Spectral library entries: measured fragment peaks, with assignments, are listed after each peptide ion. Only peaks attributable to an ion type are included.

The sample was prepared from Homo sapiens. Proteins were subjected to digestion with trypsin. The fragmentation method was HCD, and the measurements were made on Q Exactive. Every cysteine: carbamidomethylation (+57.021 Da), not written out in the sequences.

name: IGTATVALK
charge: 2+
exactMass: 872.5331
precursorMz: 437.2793
mz: [72.082, 74.061, 84.082, 86.097, 129.104, 130.087, 143.120, 147.115, 171.115, 173.130, 201.126, 254.154, 260.200, 272.167, 331.236, 343.217, 371.730, 428.270, 531.346, 596.339, 602.385, 703.447, 742.456, 743.443, 760.464]
intensity: [770, 41, 92, 999, 153, 49, 41, 95, 79, 19, 25, 18, 19, 30, 45, 41, 70, 94, 65, 32, 34, 47, 58, 25, 146]
annotation: ["imm V", "imm T", "imm K-17", "imm L/I", "y1-18", "y1-17", "a2", "y1", "b2", "int(TV-28)", "int(TV)", "b3-18", "y2", "b3", "y3", "y7-18^2+", "y8-18^2+", "precursor-18^2+", "y5", "b7-18", "y6", "y7", "y8-18", "y8-17", "y8"]
Confidence: almost certain, 99%

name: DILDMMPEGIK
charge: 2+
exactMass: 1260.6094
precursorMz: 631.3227
mz: [102.056, 104.054, 129.104, 147.114, 201.126, 229.121, 317.223, 397.214, 543.318, 674.369, 805.404, 920.437, 1033.512]
intensity: [140, 138, 245, 190, 999, 480, 99, 93, 425, 145, 200, 271, 225]
annotation: ["imm E", "imm M", "y1-18", "y1", "a2", "b2", "y3", "int(PEGI)", "y5", "y6", "y7", "y8", "y9"]
Confidence: almost certain, 99%